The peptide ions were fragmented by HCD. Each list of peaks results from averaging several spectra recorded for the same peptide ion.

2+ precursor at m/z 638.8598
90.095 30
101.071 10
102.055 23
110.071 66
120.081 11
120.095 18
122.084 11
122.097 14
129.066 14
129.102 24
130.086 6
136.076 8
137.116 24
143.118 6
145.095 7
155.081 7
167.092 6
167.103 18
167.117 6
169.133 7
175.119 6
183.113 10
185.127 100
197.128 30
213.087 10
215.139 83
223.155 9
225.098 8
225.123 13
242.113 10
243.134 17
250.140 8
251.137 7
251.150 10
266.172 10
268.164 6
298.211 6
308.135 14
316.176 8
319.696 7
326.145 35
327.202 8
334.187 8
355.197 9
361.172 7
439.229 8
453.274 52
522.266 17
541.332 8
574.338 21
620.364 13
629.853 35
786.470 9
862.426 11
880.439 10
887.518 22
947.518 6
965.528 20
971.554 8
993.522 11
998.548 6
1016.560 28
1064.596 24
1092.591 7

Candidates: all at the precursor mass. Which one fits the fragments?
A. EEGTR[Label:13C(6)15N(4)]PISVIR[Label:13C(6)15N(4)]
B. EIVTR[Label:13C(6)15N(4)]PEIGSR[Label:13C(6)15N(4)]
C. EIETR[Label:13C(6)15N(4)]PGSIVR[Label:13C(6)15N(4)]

The answer is C, EIETR[Label:13C(6)15N(4)]PGSIVR[Label:13C(6)15N(4)].

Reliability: 0.99
What each peak is: 102.055 -> a1; 155.081 -> internal-PG; 167.117 -> y1-H2O; 185.127 -> y1; 215.139 -> a2; 225.123 -> b2-H2O; 242.113 -> internal-PGS; 243.134 -> b2; 268.164 -> internal-TR[Label:13C(6)15N(4)]; 319.696 -> y6 2+; 355.197 -> internal-PGSI; 453.274 -> y8 2+; 541.332 -> y5; 574.338 -> y10 2+; 629.853 -> precursor-H2O 2+; 862.426 -> b8-H2O; 880.439 -> b8; 965.528 -> a9; 993.522 -> b9; 1064.596 -> a10; 1092.591 -> b10